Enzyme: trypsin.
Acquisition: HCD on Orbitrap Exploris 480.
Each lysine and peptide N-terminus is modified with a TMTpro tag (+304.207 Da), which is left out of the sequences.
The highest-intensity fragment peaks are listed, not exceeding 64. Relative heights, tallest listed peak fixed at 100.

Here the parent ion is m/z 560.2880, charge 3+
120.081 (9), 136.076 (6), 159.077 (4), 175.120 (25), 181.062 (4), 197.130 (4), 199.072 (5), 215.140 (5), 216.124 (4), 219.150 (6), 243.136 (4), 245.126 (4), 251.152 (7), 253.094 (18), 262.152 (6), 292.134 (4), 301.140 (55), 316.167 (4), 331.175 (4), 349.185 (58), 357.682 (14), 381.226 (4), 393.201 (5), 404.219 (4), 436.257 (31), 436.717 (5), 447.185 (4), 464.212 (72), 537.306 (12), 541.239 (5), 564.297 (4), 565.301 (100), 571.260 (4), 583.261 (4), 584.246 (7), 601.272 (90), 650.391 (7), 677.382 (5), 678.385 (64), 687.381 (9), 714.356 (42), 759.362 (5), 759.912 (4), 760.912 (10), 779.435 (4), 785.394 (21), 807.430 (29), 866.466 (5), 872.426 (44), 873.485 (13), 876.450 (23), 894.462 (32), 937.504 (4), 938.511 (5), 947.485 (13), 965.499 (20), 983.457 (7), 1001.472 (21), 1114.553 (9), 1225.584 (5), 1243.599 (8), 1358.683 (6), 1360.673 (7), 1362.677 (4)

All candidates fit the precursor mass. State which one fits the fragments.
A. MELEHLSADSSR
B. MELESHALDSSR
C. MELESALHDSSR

Candidate C, MELESALHDSSR. b and y ions matched in the spectrum: 13 for A, 16 for B and 21 for C.

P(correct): 99%
Fragment annotation: y1 175.120, y2 262.152, y3 349.185, y4 464.212, y5 601.272, y5 2+ 301.140, y6 714.356, y6 2+ 357.682, y7 785.394, y7 2+ 393.201, y8 872.426, y8 2+ 436.717, y9 1001.472, y10 1114.553, y11 1243.599, b1 436.257, b2 565.301, b3 678.385, b4 807.430, b5 894.462, b6 965.499, y2-NH3 245.126, y3-H2O 331.175, y4-NH3 447.185, y5-H2O 583.261, y5-NH3 584.246, y5-H2O 2+ 292.134, y9-H2O 983.457, y11-H2O 1225.584, b5-H2O 876.450, b6-H2O 947.485, a2 537.306, a3 650.391, a4 779.435, a5 866.466, a6 937.504, int(SA) 159.077, int(EL-CO) 215.140, int(EL) 243.136, int(LH) 251.152, int(HD) 253.094, a6 iso1 938.511